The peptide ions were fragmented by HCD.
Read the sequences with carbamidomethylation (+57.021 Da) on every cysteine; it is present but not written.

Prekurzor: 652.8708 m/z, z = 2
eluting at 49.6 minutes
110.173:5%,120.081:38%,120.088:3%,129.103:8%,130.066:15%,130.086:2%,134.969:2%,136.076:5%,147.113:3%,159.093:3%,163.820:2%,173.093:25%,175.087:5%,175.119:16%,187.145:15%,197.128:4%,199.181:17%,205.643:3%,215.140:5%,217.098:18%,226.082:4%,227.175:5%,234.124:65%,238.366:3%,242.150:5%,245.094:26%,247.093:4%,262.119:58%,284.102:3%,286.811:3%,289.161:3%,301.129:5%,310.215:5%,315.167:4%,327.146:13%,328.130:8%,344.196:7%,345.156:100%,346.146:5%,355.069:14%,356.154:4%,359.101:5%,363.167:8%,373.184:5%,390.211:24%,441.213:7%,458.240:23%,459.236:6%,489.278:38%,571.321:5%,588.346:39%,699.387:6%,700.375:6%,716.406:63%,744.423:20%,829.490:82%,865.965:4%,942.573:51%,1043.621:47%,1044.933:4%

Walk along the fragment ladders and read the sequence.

Taking the precursor at m/z 652.8708 with its charge of 2+, we get a neutral mass of 1303.727 Da.

In the y series, reading runs from the C-terminus and begins at water plus a proton (19.018):
y1 175.119: +156.101 = R
y2 289.161: +114.042 = N
y3 390.211: +101.050 = T
y4 489.278: +99.067 = V
y5 588.346: +99.068 = V
y6 716.406: +128.060 = Q
y7 829.490: +113.084 = L/I
y8 942.573: +113.083 = L/I
y9 1043.621: +101.048 = T
Last y -> MH+ (whole peptide): 261.11 = a gap, perhaps F + N

The b ladder begins at 1.007 (a proton) and is read from the N-terminus:
b2 262.119: +261.112 = a gap, perhaps F + N
b3 363.167: +101.048 = T

Reading, N- to C-terminus: [261.112 Da]TLLQVVTNR (unresolved stretches are given as masses). Read L as L or I.

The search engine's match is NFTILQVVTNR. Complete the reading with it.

NF accounts for the 261.112 gap (calc. 261.111).
The whole peptide comes to 1303.725 Da, against 1303.727 measured.

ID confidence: near certain, 99%
Peak assignments: Imm-F at 120.081; y1 at 175.119; int TI-CO at 187.145; int TI-H2O at 197.128; int IL-CO at 199.181; int TI at 215.140; int IL at 227.175; a2 at 234.124; int LQ at 242.150; b2-NH3 at 245.094; b2 at 262.119; y2 at 289.161; int VTN at 315.167; b3-H2O at 345.156; b3 at 363.167; y3-NH3 at 373.184; y3 at 390.211; b4-H2O at 458.240; y4 at 489.278; b5-H2O at 571.321; y5 at 588.346; b6-H2O at 699.387; y6 at 716.406; y7 at 829.490; y8 at 942.573; y9 at 1043.621